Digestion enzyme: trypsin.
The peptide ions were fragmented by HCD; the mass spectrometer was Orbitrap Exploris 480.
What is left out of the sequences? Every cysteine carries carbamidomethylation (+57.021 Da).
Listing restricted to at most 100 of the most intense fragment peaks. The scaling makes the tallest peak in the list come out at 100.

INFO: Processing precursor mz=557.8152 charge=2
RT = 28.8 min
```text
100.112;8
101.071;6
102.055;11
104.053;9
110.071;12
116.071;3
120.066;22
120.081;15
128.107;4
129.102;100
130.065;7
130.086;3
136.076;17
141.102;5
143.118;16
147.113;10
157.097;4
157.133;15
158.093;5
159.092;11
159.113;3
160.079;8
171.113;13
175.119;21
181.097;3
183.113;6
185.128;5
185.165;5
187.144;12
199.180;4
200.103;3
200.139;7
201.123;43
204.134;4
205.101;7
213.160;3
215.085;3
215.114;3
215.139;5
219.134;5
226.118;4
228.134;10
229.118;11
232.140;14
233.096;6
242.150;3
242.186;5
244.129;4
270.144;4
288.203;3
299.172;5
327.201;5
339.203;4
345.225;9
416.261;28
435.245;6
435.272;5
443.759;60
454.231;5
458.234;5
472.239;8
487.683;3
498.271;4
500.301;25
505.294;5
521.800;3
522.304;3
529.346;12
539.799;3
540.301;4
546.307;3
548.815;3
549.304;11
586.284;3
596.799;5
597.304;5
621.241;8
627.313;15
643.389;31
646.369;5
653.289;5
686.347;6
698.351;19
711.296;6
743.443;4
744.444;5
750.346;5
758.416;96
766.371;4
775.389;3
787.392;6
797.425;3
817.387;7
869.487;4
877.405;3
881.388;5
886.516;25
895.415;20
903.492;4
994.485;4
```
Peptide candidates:
* DLKDNIALGR [confident, 99%]
Explained intensity: 49%
Backbone bonds with an ion: 9 of 9
Precursor neutral mass: 1113.616 Da
Residues the ladder does not order: none
Peak labels: 143.118: int. LG-28, 157.133: int. IA-28, 158.093: y1-17, 171.113: int. LG, 175.119: y1, 185.128: int. IA, 200.139: int. NI-28, 201.123: a2, 215.114: y2-17, 228.134: int. NI, 229.118: b2, 232.140: y2, 242.150: int. ALG, 242.186: int. LK, 244.129: int. KD, 299.172: int. NIA, 339.203: b3-18, 345.225: y3, 416.261: y4, 435.245: y8-17^2+, 443.759: y8^2+, 454.231: b4-18, 472.239: b4, 500.301: y9^2+, 529.346: y5, 548.815: prec-18^2+, 549.304: prec-17^2+, 586.284: b5, 643.389: y6, 758.416: y7, 869.487: y8-17, 886.516: y8